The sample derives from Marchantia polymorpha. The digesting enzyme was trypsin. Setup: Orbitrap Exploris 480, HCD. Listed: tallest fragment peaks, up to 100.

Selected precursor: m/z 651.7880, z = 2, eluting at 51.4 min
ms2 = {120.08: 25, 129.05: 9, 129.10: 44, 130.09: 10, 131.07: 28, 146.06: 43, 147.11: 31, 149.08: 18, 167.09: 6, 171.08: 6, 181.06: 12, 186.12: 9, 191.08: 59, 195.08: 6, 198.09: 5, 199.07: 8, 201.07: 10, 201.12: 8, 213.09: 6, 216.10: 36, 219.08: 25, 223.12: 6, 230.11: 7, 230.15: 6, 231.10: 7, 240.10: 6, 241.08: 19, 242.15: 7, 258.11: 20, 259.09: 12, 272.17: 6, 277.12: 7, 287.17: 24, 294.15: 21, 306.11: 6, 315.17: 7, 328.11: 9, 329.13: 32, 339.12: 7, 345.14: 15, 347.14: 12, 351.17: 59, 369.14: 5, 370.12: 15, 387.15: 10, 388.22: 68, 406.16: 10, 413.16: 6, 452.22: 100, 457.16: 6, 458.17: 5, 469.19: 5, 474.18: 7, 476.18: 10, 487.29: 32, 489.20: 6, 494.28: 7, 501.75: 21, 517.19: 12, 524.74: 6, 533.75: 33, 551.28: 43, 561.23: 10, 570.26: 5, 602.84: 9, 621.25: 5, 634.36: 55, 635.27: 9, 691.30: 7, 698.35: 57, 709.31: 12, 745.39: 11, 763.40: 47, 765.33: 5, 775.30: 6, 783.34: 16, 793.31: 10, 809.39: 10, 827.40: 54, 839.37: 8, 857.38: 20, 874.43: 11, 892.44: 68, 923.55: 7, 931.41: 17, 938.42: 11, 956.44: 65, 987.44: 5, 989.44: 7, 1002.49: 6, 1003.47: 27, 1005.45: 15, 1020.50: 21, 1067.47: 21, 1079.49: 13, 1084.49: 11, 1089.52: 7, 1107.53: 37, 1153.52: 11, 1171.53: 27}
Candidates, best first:
- MSQEEFVTGM[+15.9949]K (0.99)
Bonds covered: 10 of 10 | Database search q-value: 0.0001 | Observed mass: 1301.561 Da
Fragment assignments: 452.22 = y4; 892.44 = y8-64; 388.22 = y4-64; 956.44 = y8; 351.17 = y3; 191.08 = a2; 698.35 = y6; 634.36 = y6-64; 827.40 = y7; 763.40 = y7-64; 129.10 = y1-18; 551.28 = y5; 1107.53 = y10-64; 216.10 = int SQ; 533.75 = y9-18^2; 329.13 = b3-18; 487.29 = y5-64; 147.11 = y1; 1171.53 = y10; 120.08 = imm. F; 219.08 = b2; 287.17 = y3-64; 1020.50 = y9-64; 1067.47 = y9-17; 294.15 = y2; 258.11 = int QE; 241.08 = int EE-18; 345.14 = int SQE; 347.14 = b3; 259.09 = int EE; 1084.49 = y9; 1153.52 = y10-18; 938.42 = y8-18; 201.07 = b2-18; 387.15 = int QEE; 406.16 = int EEF; 130.09 = y1-17; 809.39 = y7-18; 476.18 = b4; 201.12 = int VT; 474.18 = int SQEE; 230.11 = int QE-28; 231.10 = int EE-28; 277.12 = y2-17; 240.10 = int QE-18; 230.15 = y2-64; 306.11 = int TGM[+15.9949]; 198.09 = int SQ-18; 458.17 = b4-18; 369.14 = int QEE-18